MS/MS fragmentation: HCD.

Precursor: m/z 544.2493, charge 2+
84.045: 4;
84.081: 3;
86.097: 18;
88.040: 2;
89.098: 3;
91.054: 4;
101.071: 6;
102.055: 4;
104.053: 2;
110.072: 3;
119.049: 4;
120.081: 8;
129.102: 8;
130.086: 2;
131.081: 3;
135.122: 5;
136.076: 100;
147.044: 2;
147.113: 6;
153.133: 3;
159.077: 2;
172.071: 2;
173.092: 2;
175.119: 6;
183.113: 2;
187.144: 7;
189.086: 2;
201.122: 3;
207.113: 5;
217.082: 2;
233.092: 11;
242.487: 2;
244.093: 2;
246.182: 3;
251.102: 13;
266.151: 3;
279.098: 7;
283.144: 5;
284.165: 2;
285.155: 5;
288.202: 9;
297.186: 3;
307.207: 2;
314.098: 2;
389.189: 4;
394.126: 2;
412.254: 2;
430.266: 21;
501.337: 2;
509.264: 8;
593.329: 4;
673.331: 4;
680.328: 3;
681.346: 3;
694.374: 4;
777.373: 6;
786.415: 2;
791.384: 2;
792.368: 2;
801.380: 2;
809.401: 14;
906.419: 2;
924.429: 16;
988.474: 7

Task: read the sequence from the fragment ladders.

The precursor's neutral mass is 1086.484 Da, given m/z 544.2493 and charge 2+.

From a start of water plus a proton (19.018), the y ions read from the C-terminal end:
y1 147.113: +128.095 = K
y2 246.182: +99.069 = V
y4 430.266: +184.084 = a gap consistent with P + S
y5 593.329: +163.063 = Y
y6 694.374: +101.045 = T
y7 809.401: +115.027 = D
y8 924.429: +115.028 = D
Last y ion to whole peptide (MH+): 163.06 = Y

b-ion ladder, read starting at the N-terminus, from a single proton (1.007):
b2 279.098: +278.091 = a gap consistent with D + Y, or F + M, or M + M(+15.99)
b3 394.126: +115.028 = D

Together the steps give YDDTY[gap 184.084]VK, with each open stretch written as its mass.

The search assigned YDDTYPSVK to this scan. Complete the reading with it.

184.084 Da is PS, whose residues add up to 184.085.
Its calculated mass is 1086.487 Da, and the precursor gives 1086.484.

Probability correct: 0.99
What each peak is: 136.08 -> Imm-Y, 430.27 -> y4, 924.43 -> y8, 809.40 -> y7, 251.10 -> a2, 129.10 -> y1-H2O, 279.10 -> b2, 147.11 -> y1, 694.37 -> y6, 593.33 -> y5, 84.08 -> Imm-K-NH3, 246.18 -> y2, 189.09 -> internal DT-CO, 906.42 -> y8-H2O, 791.38 -> y7-H2O, 130.09 -> y1-NH3, 412.25 -> y4-H2O, 88.04 -> Imm-D, 217.08 -> internal DT, 792.37 -> y7-NH3, 394.13 -> b3